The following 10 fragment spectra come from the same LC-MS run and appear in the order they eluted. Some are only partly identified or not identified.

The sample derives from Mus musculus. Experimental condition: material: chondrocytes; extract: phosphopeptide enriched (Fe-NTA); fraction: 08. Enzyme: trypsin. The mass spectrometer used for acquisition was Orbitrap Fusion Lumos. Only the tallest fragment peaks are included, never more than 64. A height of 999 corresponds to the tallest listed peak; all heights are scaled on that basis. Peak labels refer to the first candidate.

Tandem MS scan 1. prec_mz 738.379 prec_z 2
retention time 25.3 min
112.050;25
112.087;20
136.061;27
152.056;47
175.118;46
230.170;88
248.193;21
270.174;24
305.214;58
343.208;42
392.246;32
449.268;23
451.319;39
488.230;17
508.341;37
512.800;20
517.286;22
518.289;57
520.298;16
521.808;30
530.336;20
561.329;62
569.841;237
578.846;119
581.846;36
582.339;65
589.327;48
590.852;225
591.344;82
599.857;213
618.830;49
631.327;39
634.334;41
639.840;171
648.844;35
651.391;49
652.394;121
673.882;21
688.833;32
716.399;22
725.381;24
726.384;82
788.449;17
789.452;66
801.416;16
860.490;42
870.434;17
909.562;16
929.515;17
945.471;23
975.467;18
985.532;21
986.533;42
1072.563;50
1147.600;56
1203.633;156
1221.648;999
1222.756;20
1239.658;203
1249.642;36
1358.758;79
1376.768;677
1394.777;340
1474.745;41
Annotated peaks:
451.319  y1 +K(+304.21)
508.341  y2 +G
652.394  y4 +GS
789.452  y5 +H
860.490  y6 +A
392.246  b1 +(+304.21)-S
449.268  b2 +G
929.515  y7-H3PO4
986.533  y8-H3PO4
518.289  b3-H3PO4
589.327  b4-H3PO4
726.384  b5-H3PO4
870.434  b7-H3PO4
305.214  intact tag
Best match: (+304.21)-SGS(+79.97)AHGSGK(+304.21), probability 0.90
Elemental formula: C46[13C]14H101N14[15N]4O22P
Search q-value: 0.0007
Measured neutral mass: 1474.743 Da

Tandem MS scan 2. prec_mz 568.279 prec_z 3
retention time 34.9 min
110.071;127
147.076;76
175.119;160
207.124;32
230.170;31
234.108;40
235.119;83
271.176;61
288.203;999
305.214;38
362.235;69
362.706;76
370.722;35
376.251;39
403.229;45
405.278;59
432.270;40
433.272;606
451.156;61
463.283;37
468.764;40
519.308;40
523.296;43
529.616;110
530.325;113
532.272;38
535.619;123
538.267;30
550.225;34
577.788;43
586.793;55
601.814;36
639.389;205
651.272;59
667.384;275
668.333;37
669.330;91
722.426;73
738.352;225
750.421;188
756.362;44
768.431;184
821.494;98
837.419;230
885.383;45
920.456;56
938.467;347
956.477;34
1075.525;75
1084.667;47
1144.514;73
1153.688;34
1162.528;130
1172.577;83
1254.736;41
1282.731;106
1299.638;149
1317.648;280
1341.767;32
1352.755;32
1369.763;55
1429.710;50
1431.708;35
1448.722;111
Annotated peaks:
175.119  y1 +R
288.203  y2 +I
403.229  y3 +D
532.272  y4 +E
669.330  y5 +H
362.235  b1 +(+304.21)-G
433.272  b2 +A
530.325  b3 +P
667.384  b4 +H
768.431  b5 +T
271.176  y2-NH3
738.352  y6-H3PO4
837.419  y7-H3PO4
938.467  y8-H3PO4
1075.525  y9-H3PO4
538.267  y9-H3PO4++
1172.577  y10-H3PO4
586.793  y10-H3PO4++
750.421  b5-H2O
468.764  b7-H3PO4++
601.814  b9-H3PO4++
1317.648  b10-H3PO4
405.278  a2
639.389  a4
535.619  parent-H3PO4+++
207.124  PH-CO internal
235.119  PH internal
110.071  imm H
305.214  intact tag
Best match: (+304.21)-GAPHTVS(+79.97)HEDIR, probability 0.99
Elemental formula: C63[13C]7H113N20[15N]2O25P
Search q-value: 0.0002
Measured neutral mass: 1701.815 Da

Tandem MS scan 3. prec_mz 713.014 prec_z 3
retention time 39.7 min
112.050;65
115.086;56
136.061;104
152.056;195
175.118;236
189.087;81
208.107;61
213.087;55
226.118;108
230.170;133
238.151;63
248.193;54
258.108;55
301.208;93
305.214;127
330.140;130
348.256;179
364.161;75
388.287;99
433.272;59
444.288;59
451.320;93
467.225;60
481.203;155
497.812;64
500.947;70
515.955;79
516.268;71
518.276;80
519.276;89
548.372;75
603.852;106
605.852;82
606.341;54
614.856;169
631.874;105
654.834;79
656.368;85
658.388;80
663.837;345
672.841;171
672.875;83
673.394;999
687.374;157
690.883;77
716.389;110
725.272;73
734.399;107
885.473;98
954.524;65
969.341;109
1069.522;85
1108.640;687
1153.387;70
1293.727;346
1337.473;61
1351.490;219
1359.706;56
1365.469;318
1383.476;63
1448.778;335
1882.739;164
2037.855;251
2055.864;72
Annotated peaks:
497.812  b3++ +(+304.21)-K(+304.21)QE
603.852  b5++ +DP
1293.727  b6 +S
690.883  b7++ +S
734.399  b8++ +S
189.087  y2-H2O
305.214  intact tag
Best match: (+304.21)-K(+304.21)QEDPSSSPQAS(+79.97)TS, probability 0.50; (+304.21)-K(+304.21)QEDPSSSPQAST(+79.97)S, probability 0.25; (+304.21)-K(+304.21)QEDPSSS(+79.97)PQASTS, probability 0.05
The fragments leave the site open.
Measured neutral mass: 2136.020 Da

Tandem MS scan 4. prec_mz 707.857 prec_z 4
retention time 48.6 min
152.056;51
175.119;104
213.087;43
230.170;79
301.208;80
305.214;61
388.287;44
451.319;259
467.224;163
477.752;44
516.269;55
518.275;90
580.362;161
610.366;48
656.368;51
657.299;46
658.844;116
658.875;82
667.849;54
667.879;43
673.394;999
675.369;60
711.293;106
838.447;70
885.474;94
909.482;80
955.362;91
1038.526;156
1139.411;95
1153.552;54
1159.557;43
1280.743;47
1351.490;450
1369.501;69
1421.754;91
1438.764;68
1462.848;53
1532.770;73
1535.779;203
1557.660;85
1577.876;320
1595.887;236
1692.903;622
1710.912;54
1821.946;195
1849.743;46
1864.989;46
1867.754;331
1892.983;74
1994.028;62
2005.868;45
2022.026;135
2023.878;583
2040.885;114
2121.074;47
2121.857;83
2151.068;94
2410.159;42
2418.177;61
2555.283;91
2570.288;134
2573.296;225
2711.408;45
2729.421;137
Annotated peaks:
451.319  y1 +K(+304.21)
580.362  y2 +E
838.447  y4 +EE
909.482  y5 +A
1038.526  y6 +E
1153.552  y7 +D
1280.743  b5
1462.848  b7-H3PO4
1577.876  b8-H3PO4
1692.903  b9-H3PO4
1821.946  b10-H3PO4
1892.983  b11-H3PO4
2022.026  b12-H3PO4
2151.068  b13-H3PO4
305.214  intact tag
Best match: (+304.21)-EREK(+304.21)EIS(+79.97)DDEAEEEK(+304.21), probability 0.99
Elemental formula: C97[13C]21H194N23[15N]6O47P
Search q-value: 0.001
Measured neutral mass: 2827.399 Da

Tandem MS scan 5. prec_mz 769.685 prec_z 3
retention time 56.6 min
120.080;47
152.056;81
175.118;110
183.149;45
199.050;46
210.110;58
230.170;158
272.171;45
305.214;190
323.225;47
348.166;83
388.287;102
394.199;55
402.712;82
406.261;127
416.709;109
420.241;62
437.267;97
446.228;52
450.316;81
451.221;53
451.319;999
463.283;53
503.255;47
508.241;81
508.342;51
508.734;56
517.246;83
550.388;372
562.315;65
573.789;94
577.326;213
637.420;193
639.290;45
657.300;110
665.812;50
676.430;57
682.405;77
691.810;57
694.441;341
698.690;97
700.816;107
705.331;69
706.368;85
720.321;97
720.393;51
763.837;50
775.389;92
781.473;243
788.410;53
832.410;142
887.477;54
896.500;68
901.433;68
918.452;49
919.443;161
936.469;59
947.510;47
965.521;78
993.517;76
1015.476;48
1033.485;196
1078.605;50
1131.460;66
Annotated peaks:
451.319  y1 +K(+304.21)
550.388  y2 +V
637.420  y3 +S
694.441  y4 +G
781.473  y5 +S
896.500  y6 +D
406.261  b1 +(+304.21)-T
463.283  b2 +G
577.326  b3 +N
706.368  b4 +E
1131.460  b8
676.430  y4-H2O
965.521  y7-H3PO4
1078.605  y8-H3PO4
775.389  b5-H3PO4
832.410  b6-H3PO4
919.443  b7-H3PO4
1033.485  b8-H3PO4
305.214  intact tag
Best match: (+304.21)-TGNES(+79.97)GSNLS(+79.97)DSGSVK(+304.21), probability 0.95
Elemental formula: C75[13C]14H151N21[15N]4O41P2
Measured neutral mass: 2306.033 Da

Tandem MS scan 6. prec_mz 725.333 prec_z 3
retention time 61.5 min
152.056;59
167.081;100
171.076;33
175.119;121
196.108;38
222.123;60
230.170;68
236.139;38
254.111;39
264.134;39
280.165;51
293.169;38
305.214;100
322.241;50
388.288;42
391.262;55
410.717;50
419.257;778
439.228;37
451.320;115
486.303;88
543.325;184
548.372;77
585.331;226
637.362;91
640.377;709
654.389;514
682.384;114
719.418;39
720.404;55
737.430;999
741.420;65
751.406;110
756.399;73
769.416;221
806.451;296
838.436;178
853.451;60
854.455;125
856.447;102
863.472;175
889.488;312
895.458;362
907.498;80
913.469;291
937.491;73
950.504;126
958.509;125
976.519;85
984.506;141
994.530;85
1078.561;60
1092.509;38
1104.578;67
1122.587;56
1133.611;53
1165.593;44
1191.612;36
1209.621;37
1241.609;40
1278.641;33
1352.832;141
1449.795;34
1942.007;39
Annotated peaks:
175.119  y1 +R
486.303  y4 +PTL
543.325  y5 +G
640.377  y6 +P
737.430  y7 +P
1092.509  y10 +STS(+79.97)
419.257  b1 +(+304.21)-N
719.418  y7-H2O
720.404  y7-NH3
806.451  y8-H3PO4
907.498  y9-H3PO4
994.530  y10-H3PO4
1122.587  y12-H3PO4
1209.621  y13-H3PO4
585.331  b3-H3PO4
682.384  b4-H3PO4
769.416  b5-H3PO4
856.447  b6-H3PO4
913.469  b7-H3PO4
984.506  b8-H3PO4
391.262  a1
305.214  intact tag
Best match: (+304.21)-NPS(+79.97)PSSGASTS(+79.97)PPGPTLR, probability 0.95
Elemental formula: C79[13C]7H143N23[15N]2O36P2
Measured neutral mass: 2172.977 Da

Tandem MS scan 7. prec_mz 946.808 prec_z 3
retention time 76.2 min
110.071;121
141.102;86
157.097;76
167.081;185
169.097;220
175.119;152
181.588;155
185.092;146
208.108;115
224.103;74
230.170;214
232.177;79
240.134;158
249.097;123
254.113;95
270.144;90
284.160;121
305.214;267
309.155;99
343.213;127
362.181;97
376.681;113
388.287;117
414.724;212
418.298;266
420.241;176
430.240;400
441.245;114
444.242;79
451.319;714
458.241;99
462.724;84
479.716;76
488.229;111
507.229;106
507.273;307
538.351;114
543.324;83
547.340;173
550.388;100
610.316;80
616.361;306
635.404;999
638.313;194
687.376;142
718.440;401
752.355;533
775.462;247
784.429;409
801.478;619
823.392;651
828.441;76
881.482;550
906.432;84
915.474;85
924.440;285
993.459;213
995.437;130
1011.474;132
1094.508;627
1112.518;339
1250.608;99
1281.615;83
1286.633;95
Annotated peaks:
451.319  y1 +K(+304.21)
538.351  y2 +S
635.404  y3 +P
420.241  b1 +(+304.21)-D
507.273  b2 +S
638.313  b3 +M
752.355  b4 +N
823.392  b5 +A
924.440  b6 +T
1011.474  b7 +S
1112.518  b8 +T
718.440  y4-H3PO4
906.432  b6-H2O
993.459  b7-H2O
1094.508  b8-H2O
610.316  a3
141.102  PA-CO internal
157.097  SP-CO internal
167.081  SP-H2O internal
169.097  PA internal
185.092  SP internal
240.134  PAA internal
270.144  TPA internal
284.160  PSV internal
305.214  intact tag
Best match: (+304.21)-DSMNATSTPAASSPSVLTT(+79.97)PSK(+304.21), probability 0.95
Elemental formula: C104[13C]14H199N26[15N]4O45PS
Measured neutral mass: 2837.402 Da

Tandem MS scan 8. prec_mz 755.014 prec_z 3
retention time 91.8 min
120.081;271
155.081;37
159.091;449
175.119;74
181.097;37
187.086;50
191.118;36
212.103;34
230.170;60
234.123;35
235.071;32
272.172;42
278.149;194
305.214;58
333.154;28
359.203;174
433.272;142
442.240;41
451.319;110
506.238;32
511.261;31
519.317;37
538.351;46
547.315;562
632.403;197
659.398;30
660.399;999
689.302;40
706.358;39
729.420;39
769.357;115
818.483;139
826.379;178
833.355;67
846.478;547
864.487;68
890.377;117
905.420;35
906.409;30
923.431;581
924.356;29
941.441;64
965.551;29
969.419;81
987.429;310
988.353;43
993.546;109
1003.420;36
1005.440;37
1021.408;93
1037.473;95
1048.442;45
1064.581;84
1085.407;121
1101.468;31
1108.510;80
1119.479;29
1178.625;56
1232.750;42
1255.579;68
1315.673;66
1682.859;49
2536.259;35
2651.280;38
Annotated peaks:
175.119  y1 +R
359.203  y3 +PS
506.238  y4 +M(+15.99)
988.353  y9
1085.407  y10 +P
433.272  b1 +(+304.21)-Q
547.315  b2 +N
660.399  b3 +L
846.478  b4 +W
993.546  b5 +F
1064.581  b6 +A
1178.625  b7 +N
442.240  y4-CH4SO
689.302  y6-H3PO4
833.355  y8-H3PO4
890.377  y9-H3PO4
924.356  y9-CH4SO
987.429  y10-H3PO4
1021.408  y10-CH4SO
1101.468  y11-H3PO4
1315.673  b9-NH3
519.317  a2
632.403  a3
818.483  a4
965.551  a5
155.081  PG internal
212.103  NP internal
333.154  FAN internal
120.081  imm F
159.091  imm W
305.214  intact tag
Best match: (+304.21)-QNLWFANPGGSNS(+79.97)M(+15.99)PSR, probability 0.85; (+304.21)-QNLWFANPGGS(+79.97)NSM(+15.99)PSR, probability 0.15
The fragments leave the site open.
Elemental formula: C88[13C]7H145N26[15N]2O32PS
Measured neutral mass: 2262.020 Da

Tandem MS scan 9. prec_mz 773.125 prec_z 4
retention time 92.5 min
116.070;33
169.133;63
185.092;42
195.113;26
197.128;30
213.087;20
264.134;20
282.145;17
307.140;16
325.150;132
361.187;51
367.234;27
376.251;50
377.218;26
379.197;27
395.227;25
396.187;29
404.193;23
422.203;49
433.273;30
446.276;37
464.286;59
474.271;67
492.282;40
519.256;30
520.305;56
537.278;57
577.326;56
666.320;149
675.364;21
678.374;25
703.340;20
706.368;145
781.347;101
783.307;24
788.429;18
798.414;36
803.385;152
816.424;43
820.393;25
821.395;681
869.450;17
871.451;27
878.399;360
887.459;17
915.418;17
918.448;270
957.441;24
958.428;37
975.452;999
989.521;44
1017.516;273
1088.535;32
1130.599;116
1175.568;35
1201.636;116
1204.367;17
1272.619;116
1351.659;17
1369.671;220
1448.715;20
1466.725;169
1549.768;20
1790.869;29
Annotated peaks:
537.278  y5
666.320  y6 +E
781.347  y7 +D
878.399  y8 +P
975.452  y9 +P
1088.535  y10 +I
1175.568  y11 +S
1272.619  y12 +P
1369.671  y13 +P
1466.725  y14 +P
376.251  b1 +(+304.21)-A
433.273  b2 +G
520.305  b3 +S
577.326  b4 +G
706.368  b5 +E
821.395  b6 +D
918.448  b7 +P
1017.516  b8 +V
1130.599  b9 +L
1201.636  b10 +A
325.150  y6-NH3++
957.441  y9-H2O
958.428  y9-NH3
1351.659  y13-H2O
1448.715  y14-H2O
1549.768  y15-H3PO4
1790.869  y18-H3PO4
803.385  b6-H2O
678.374  a5
989.521  a8
169.133  PV-CO internal
185.092  PS internal
195.113  PP internal
197.128  PV internal
213.087  DP internal
264.134  PPS-H2O internal
282.145  PPS internal
379.197  PPPS internal
395.227  PPSI internal
492.282  PPPSI internal
Best match: (+304.21)-AGSGEDPVLAPSGT(+79.97)PPPSIPPDETFGGR, probability 0.80; (+304.21)-AGSGEDPVLAPS(+79.97)GTPPPSIPPDETFGGR, probability 0.20
The fragments leave the site open.
Measured neutral mass: 3088.471 Da

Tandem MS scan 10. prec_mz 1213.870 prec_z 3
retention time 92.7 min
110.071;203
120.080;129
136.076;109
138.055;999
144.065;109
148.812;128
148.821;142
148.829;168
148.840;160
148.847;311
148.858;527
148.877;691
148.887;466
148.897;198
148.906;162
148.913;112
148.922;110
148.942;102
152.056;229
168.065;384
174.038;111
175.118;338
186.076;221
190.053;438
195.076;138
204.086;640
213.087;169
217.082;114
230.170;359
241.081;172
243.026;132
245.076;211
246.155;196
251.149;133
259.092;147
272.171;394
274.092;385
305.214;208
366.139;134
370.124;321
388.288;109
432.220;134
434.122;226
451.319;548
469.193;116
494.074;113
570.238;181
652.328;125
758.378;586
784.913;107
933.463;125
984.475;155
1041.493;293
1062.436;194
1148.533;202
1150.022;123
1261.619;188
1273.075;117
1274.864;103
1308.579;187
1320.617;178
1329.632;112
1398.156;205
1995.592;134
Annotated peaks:
175.118  y1 +R
246.155  y2 +A
432.220  y4 +GE
758.378  y7 +PTQ
984.475  y9 +PE
1041.493  y10 +G
190.053  b1 +(+42.01)-M(+15.99)
434.122  b3 +ED
1273.075  y24-H3PO4++
1329.632  y25-H3PO4++
1398.156  y26-H3PO4++
370.124  b3-CH4SO
469.193  b4-CH4SO
570.238  b5-CH4SO
933.463  b8-CH4SO
110.071  imm H
120.080  imm F
136.076  imm Y
Best match: (+42.01)-M(+15.99)EDVTLHIVERPYSGFPDASS(+79.97)EGPEPTQGEAR, probability 0.40; (+42.01)-M(+15.99)EDVTLHIVERPYSGFPDAS(+79.97)SEGPEPTQGEAR, probability 0.30; (+42.01)-M(+15.99)EDVTLHIVERPYS(+79.97)GFPDASSEGPEPTQGEAR, probability 0.20
The fragments leave the site open.
Measured neutral mass: 3638.588 Da